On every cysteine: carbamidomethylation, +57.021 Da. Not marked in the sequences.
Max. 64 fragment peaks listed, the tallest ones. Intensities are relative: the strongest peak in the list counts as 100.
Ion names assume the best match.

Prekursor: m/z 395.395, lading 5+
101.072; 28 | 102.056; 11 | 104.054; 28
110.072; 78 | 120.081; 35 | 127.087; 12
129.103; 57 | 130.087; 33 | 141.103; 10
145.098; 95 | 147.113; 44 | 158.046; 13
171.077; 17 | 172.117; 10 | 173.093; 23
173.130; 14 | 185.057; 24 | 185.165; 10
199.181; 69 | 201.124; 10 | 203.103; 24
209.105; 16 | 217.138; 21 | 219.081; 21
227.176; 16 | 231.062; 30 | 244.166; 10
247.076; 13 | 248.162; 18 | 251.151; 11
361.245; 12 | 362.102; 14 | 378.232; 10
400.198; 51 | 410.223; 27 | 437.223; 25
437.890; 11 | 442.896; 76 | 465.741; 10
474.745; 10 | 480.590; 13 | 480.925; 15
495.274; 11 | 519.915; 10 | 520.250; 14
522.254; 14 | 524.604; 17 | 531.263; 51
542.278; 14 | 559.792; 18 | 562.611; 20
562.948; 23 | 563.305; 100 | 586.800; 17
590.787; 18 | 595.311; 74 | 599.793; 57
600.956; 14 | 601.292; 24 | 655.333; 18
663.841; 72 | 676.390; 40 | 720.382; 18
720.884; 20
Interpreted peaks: 147.113 [y1+], 495.274 [y8++], 559.792 [y9++], 595.311 [y10++], 663.841 [y11++], 442.896 [y11+++], 720.382 [y12++], 480.590 [y12+++], 562.611 [y14+++], 600.956 [y15+++], 173.093 [b2+], 129.103 [y1-H2O+], 130.087 [y1-NH3+], 586.800 [y10-NH3++], 655.333 [y11-NH3++], 145.098 [a2+], 362.102 [internal-N(+0.98)DM], 102.056 [imm. E], 104.054 [imm. M], 110.072 [imm. H], 480.925 [y12+++ 13C], 562.948 [y14+++ 13C], 601.292 [y15+++ 13C], 720.884 [y12++ 13C]
Proposed sequence: TAN(+0.98)DMIHAENMRLGRDK
Match confidence: confident, 99%
Molecular formula: C79H133N27O28S2 | Calculated mass: 1971.9255 Da | Intensity explained: 47% | Backbone bonds with an ion: 8 of 16 | Protein: Moesin (MSN, P26038) | Precursor neutral mass: 1971.939 Da | Order not shown by the fragments: T1-A2, D4-M5, N10-D16

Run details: This sample is of Homo sapiens origin. The sample: method: Q Exactive, LC-MS/MS. For digestion, trypsin was used. Frag. method: HCD.